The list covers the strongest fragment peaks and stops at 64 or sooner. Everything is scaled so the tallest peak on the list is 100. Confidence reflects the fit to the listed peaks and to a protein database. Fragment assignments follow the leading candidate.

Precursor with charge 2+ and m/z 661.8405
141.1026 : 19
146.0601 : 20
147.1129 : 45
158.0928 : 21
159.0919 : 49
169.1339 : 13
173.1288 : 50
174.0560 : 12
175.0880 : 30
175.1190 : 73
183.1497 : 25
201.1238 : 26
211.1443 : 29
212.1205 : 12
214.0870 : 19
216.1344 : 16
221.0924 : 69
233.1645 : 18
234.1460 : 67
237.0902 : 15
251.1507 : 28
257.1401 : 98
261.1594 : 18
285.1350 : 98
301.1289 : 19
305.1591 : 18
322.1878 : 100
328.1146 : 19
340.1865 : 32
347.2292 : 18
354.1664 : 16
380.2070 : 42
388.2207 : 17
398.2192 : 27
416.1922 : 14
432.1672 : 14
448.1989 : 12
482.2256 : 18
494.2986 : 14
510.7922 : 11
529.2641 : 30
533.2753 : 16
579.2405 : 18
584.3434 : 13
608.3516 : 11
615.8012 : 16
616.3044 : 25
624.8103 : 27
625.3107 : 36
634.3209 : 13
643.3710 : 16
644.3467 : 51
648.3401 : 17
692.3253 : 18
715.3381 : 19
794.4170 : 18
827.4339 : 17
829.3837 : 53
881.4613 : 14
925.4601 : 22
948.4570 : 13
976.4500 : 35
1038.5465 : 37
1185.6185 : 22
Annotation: 147.1129 (y1 +K); 234.1460 (y2 +S); 347.2292 (y3 +I); 494.2986 (y4 +F); 794.4170 (y6 +WN); 925.4601 (y7 +M); 1038.5465 (y8 +I); 1185.6185 (y9 +F); 285.1350 (b2 +HF); 398.2192 (b3 +I); 529.2641 (b4 +M); 715.3381 (b5 +W); 829.3837 (b6 +N); 976.4500 (b7 +F); 216.1344 (y2-H2O); 380.2070 (b3-H2O); 257.1401 (a2); 948.4570 (a7); 432.1672 (MWN internal); 448.1989 (WNF internal); 579.2405 (MWNF internal); 159.0919 (imm. W)
Top candidate: HFIMWNFISK
ID confidence: 0.99
Mods: none; Elemental formula: C65H91N15O13S; Mass error: +1.7 ppm; Backbone bonds with an ion: 9 of 9; Neutral mass: 1321.666 Da

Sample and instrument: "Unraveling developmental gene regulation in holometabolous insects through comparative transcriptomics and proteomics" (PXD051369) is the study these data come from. This one is from Bombyx mori. Conditions of this sample: material: whole animal; time: egg, freshly laid (white); stage: egg. Digestion of the proteins employed trypsin. Instrument: Orbitrap Exploris 480; fragmentation: HCD.